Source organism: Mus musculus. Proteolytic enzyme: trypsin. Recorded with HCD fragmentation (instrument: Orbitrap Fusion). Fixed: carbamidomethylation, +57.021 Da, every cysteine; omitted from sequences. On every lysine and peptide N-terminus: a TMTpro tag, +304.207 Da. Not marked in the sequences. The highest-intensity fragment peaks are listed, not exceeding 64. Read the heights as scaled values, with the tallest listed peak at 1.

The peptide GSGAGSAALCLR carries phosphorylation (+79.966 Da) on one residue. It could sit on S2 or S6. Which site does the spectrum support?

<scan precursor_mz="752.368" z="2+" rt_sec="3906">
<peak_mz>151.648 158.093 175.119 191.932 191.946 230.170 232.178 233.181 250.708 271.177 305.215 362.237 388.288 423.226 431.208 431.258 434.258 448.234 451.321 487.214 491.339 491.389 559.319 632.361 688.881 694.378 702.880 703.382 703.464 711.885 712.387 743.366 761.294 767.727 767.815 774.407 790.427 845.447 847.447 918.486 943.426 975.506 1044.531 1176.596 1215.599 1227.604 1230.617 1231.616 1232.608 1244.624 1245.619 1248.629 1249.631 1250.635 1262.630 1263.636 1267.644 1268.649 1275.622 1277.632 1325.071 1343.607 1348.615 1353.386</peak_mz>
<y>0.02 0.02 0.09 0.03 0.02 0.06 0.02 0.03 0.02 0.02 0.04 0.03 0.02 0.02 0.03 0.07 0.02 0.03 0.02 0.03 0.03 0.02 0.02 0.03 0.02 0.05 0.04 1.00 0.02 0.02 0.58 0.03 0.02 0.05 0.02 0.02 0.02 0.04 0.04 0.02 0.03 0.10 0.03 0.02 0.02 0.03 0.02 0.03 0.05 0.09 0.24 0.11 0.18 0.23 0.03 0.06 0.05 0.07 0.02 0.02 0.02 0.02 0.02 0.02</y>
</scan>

y7 at 790.427, y8 at 847.447 and y10 at 975.506 can be explained by S2 but not by S6. The modified site is S2, giving GS[Phospho]GAGSAALCLR.

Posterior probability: 99%
Peak identities: 158.09 -> y1-NH3 | 175.12 -> y1 | 271.18 -> y2-NH3 | 305.22 -> tag ion | 362.24 -> b1 | 431.21 -> y3-NH3 | 431.26 -> b2-H3PO4 | 448.23 -> y3 | 559.32 -> b4-H3PO4 | 632.36 -> y5 | 743.37 -> precursor-H2O²⁺ | 774.41 -> b7-H3PO4 | 790.43 -> y7 | 845.45 -> b8-H3PO4 | 847.45 -> y8 | 918.49 -> y9 | 943.43 -> b8 | 975.51 -> y10 | 1044.53 -> y11-H3PO4